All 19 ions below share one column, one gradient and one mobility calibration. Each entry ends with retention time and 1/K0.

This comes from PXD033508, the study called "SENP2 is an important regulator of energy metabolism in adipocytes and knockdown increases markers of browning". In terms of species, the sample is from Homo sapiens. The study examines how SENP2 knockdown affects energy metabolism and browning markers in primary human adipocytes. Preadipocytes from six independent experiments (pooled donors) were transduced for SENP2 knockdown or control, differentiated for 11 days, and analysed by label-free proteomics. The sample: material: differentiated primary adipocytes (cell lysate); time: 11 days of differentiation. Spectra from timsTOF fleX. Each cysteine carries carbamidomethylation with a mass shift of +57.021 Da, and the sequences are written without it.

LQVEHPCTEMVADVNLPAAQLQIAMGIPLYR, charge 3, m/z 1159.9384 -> 1/K0 1.088, RT 78.6 min
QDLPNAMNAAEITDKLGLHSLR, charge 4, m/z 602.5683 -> 1/K0 0.867, RT 52.9 min
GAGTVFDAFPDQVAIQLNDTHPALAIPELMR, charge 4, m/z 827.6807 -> 1/K0 1.044, RT 79.2 min
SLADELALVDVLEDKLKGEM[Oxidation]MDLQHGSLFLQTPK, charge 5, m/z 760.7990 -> 1/K0 0.946, RT 80.2 min
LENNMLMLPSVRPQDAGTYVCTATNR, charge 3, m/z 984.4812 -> 1/K0 1.038, RT 49.4 min
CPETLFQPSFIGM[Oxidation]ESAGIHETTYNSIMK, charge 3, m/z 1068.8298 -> 1/K0 1.067, RT 57.8 min
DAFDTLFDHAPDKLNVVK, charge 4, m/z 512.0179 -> 1/K0 0.811, RT 52.9 min
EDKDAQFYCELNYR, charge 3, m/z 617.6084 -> 1/K0 0.829, RT 30.6 min
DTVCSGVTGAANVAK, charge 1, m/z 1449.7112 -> 1/K0 1.544, RT 12.1 min
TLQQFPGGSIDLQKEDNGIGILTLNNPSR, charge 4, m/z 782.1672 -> 1/K0 1.001, RT 57.0 min
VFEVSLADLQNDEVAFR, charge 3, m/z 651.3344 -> 1/K0 0.881, RT 68.1 min
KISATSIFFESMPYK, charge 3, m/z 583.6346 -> 1/K0 0.795, RT 53.5 min
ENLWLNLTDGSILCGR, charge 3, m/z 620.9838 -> 1/K0 0.856, RT 76.6 min
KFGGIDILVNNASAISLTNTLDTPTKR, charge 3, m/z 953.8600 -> 1/K0 1.175, RT 61.1 min
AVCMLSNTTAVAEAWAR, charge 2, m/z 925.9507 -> 1/K0 1.112, RT 54.2 min
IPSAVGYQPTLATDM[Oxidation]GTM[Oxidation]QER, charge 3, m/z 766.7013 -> 1/K0 0.970, RT 28.1 min
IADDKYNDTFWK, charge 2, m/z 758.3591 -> 1/K0 0.997, RT 28.4 min
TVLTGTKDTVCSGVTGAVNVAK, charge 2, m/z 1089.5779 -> 1/K0 1.245, RT 27.0 min
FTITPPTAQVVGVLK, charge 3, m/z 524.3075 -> 1/K0 0.751, RT 53.8 min